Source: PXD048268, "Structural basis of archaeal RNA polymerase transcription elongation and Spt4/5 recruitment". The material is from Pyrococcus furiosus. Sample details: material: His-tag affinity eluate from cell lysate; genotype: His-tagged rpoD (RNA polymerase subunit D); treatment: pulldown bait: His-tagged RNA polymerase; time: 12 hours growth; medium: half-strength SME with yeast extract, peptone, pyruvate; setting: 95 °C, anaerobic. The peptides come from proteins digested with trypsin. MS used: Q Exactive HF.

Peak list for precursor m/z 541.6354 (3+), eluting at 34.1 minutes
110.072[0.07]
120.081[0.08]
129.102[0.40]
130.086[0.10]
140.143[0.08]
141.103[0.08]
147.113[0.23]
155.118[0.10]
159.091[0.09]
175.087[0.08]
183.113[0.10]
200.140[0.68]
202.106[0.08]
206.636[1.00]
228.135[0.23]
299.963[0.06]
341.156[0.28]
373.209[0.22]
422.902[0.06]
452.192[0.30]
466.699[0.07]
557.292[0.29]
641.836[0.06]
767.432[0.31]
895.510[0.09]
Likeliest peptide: NIINSWKPLPSPEK
ID confidence: high, 99%
Modifications: none
Molecular formula: C75H119N19O21
Precursor error: +1.0 ppm
Explained intensity: 50%
Cleavages seen: 6 of 13
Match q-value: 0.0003
Neutral mass: 1621.884 Da
What each peak is:
| m/z | ion |
|---|---|
| 147.113 | y_1 |
| 373.209 | y_3 |
| 557.292 | y_5 |
| 767.432 | y_7 |
| 641.836 | y_11^2+ |
| 228.135 | b_2 |
| 129.102 | y_1-H2O |
| 130.086 | y_1-NH3 |
| 200.140 | a_2 |
| 159.091 | imm W |